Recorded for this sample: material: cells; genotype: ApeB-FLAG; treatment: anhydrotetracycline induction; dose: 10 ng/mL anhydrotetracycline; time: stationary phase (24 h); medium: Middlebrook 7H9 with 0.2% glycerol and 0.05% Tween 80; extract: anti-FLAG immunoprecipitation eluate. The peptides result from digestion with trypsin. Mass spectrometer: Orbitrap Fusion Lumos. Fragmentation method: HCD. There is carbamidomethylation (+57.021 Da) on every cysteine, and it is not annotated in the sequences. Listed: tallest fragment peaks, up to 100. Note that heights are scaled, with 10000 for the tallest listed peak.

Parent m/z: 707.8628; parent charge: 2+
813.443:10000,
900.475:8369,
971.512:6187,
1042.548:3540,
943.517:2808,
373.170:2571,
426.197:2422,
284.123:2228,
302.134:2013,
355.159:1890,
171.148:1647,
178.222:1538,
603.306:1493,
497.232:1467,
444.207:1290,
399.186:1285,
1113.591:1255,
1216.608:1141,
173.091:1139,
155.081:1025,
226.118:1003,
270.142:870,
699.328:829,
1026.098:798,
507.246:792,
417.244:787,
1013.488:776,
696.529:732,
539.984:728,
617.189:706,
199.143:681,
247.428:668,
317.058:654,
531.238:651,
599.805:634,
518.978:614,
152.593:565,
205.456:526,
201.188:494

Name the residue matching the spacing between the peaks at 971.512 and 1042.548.
Gap: 71.036 | Match: alanine (A) | Residue mass: 71.037

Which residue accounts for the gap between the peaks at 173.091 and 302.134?
Measured gap 129.043 versus residue mass 129.043: a match to glutamate (E).

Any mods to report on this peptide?
None to report.

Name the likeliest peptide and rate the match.
ATEAAASPLGEIER
Match confidence: very high

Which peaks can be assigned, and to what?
{"155.081": "b(2)-18", "173.091": "b(2)", "284.123": "b(3)-18", "302.134": "b(3)", "355.159": "b(4)-18", "373.170": "b(4)", "417.244": "y(3)", "426.197": "b(5)-18", "444.207": "b(5)", "497.232": "b(6)-18", "603.306": "y(5)", "699.328": "b(8)", "813.443": "y(7)", "900.475": "y(8)", "971.512": "y(9)", "1042.548": "y(10)", "1113.591": "y(11)"}

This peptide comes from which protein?
Spfh domain/band 7 family protein, putative (MSMEG_1517, A0QSL1), residues 439 to 452.

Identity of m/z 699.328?
What appears at m/z 699.328 is b(8), namely the first 8 residues (ATEAAASP), charge 1+.